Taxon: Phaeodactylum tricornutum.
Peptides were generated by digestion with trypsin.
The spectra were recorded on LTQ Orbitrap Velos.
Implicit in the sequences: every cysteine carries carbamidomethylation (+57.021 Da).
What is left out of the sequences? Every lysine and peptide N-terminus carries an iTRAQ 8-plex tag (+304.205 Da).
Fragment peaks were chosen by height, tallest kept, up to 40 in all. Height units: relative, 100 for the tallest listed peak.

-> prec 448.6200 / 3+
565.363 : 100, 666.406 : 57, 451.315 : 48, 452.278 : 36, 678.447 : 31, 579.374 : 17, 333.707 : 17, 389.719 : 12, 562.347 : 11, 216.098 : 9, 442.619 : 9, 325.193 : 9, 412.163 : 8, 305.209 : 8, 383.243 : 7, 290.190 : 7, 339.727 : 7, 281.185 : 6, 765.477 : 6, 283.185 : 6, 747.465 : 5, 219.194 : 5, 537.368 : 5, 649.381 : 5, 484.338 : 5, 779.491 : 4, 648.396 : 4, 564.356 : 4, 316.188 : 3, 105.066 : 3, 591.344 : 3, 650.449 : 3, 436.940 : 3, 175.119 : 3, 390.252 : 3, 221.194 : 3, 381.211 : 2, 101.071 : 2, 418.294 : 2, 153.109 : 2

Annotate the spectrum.
int. SAG	216.098
y3 2+	290.190
whole tag	305.209
y4-NH3 2+	325.193
y4 2+	333.707
y5 2+	390.252
b1	418.294
precursor-H2O 3+	442.619
y1	451.315
a2	537.368
y3-NH3	562.347
b2	565.363
y3	579.374
y4-H2O	648.396
y4-NH3	649.381
a3	650.449
y4	666.406
b3	678.447
b4-H2O	747.465
b4	765.477
y5	779.491

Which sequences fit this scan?
LFLSAGK
Probability correct: 98%

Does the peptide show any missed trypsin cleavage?
Missed sites: 0.